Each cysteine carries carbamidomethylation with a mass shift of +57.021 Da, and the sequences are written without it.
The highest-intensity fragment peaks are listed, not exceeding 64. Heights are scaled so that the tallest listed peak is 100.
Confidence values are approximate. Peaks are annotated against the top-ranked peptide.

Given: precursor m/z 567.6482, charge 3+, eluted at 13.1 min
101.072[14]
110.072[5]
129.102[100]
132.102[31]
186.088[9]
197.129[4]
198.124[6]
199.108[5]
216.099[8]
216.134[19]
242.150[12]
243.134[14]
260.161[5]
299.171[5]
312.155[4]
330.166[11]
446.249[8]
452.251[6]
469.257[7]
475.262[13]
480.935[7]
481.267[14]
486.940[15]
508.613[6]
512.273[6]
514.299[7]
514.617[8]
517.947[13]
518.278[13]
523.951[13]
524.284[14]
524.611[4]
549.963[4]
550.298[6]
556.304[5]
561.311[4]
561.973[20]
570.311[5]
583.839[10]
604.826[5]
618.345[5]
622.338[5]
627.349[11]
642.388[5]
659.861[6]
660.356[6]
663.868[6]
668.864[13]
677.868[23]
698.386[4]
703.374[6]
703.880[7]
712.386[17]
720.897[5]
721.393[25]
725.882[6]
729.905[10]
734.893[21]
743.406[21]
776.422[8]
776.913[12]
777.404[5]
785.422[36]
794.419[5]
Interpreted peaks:
ion	m/z
imm. Q	101.072
imm. H	110.072
y(1)	132.102
internal-GQ	186.088
b(2)-H2O	198.124
b(2)-NH3	199.108
internal-SQ	216.099
b(2)	216.134
y(2)-H2O	242.150
y(2)-NH3	243.134
y(2)	260.161
internal-GQL	299.171
y(3)-NH3	330.166
b(5)	514.299
precursor-NH3^3	561.973
b(11)^2	583.839
b(12)-H2O^2	618.345
b(12)^2	627.349
b(6)	642.388
b(14)-H2O^2	712.386
b(14)^2	721.393
y(14)-NH3^2	734.893
y(14)^2	743.406
b(15)-H2O^2	776.422
b(15)-NH3^2	776.913
b(15)^2	785.422
Peptide call: SKGQLKTKASHSTSQL [99%]
Formula: C71H125N23O25
Mass error: +0.6 ppm
Matched intensity: 47%
Bonds covered: 7 of 15
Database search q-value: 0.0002
From protein: WD repeat-containing protein 37 (WDR37, Q9Y2I8)
Protein positions: 103-118
Taxon: Homo sapiens

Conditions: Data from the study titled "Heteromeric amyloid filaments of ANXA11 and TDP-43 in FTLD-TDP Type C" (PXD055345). The sample analysed here came from Homo sapiens. Sample details: material: prefrontal cortex, sarkosyl-insoluble filament extract; clinical group: FTLD-TDP type C; extract: sarkosyl-insoluble, chymotrypsin digest; fraction: 4. Proteins were digested with chymotrypsin. Measured on Q Exactive Plus (HCD).